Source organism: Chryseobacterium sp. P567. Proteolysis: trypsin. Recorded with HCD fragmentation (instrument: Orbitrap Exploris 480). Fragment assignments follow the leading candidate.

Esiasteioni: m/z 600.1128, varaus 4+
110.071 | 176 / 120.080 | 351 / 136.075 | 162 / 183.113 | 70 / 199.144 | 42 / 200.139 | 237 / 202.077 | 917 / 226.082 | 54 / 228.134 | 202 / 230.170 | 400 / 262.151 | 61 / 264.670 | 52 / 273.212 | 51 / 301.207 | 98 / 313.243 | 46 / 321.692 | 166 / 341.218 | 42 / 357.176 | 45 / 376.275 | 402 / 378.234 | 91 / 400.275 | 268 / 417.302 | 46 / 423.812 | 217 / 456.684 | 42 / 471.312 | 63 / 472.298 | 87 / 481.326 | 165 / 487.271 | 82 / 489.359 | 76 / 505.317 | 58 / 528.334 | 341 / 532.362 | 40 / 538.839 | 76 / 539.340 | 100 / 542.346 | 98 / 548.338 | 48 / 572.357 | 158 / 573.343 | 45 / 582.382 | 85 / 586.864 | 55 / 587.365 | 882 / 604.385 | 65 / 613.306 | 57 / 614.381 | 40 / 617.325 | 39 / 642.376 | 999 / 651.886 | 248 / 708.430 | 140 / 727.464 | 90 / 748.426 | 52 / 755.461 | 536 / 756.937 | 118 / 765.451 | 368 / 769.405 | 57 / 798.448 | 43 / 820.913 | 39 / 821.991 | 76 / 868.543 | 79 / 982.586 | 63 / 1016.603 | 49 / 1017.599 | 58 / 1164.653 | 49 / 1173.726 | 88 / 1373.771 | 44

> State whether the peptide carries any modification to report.
Yes, this peptide carries a TMT 6/10/11-plex tag on the N-terminus, a TMT 6/10/11-plex tag on K13 and a TMT 6/10/11-plex tag on K15.

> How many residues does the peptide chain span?
It has 15 residues.

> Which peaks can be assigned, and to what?
| m/z | ion |
|---|---|
| 376.28 | y1 |
| 489.36 | y2 |
| 423.81 | y3^2 |
| 481.33 | y4^2 |
| 538.84 | y5^2 |
| 1173.73 | y6 |
| 587.37 | y6^2 |
| 651.89 | y7^2 |
| 708.43 | y8^2 |
| 765.45 | y9^2 |
| 821.99 | y10^2 |
| 301.21 | b1 |
| 400.28 | b2 |
| 528.33 | b3 |
| 642.38 | b4 |
| 755.46 | b5 |
| 868.54 | b6 |
| 982.59 | b7 |
| 756.94 | y9-NH3^2 |
| 273.21 | a1 |
| 614.38 | a4 |
| 727.46 | a5 |
| 200.14 | int(VQ-CO) |
| 228.13 | int(VQ) |
| 341.22 | int(NLI) |
| 357.18 | int(NIE) |
| 230.17 | tag ion |
| 539.34 | y5^2 13C |

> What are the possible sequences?
(tmt)-AVQNLINIEPDDK(tmt)IK(tmt) [99%]

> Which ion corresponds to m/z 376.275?
The identity of the m/z 376.275 peak is y1: the last residue (K), charge 1+.

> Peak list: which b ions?
b1, b2, b3, b4, b5, b6 and b7.